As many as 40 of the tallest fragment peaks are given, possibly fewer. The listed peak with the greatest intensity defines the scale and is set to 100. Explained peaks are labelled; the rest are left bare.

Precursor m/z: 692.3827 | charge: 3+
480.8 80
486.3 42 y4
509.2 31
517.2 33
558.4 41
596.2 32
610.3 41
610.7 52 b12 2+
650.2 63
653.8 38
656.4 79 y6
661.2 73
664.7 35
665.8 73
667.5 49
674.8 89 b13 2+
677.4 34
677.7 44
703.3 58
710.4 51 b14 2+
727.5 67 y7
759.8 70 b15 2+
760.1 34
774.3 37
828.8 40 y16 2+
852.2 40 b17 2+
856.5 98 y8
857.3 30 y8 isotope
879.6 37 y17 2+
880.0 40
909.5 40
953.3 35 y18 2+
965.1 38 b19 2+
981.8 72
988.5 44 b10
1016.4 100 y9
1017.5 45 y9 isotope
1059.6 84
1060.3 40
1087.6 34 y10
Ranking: {"LGFTGRGEGIAC[Carbamidomethyl]EAVALLIK": "99%"}
Modified residues: carbamidomethylation on C12
Molecular formula: C92H155N25O27S
Share of listed intensity explained: 48%
Taxon: Escherichia coli
Observed mass: 2074.126 Da
Order taken from the database: L1-G2, G5-I10

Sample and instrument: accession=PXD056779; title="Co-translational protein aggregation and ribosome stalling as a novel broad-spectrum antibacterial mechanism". Organism of origin: Escherichia coli. Peptides were generated by digestion with trypsin. Instrument for these spectra: LTQ Orbitrap Elite. Fragment masses are of low resolution, good to about 0.5 m/z.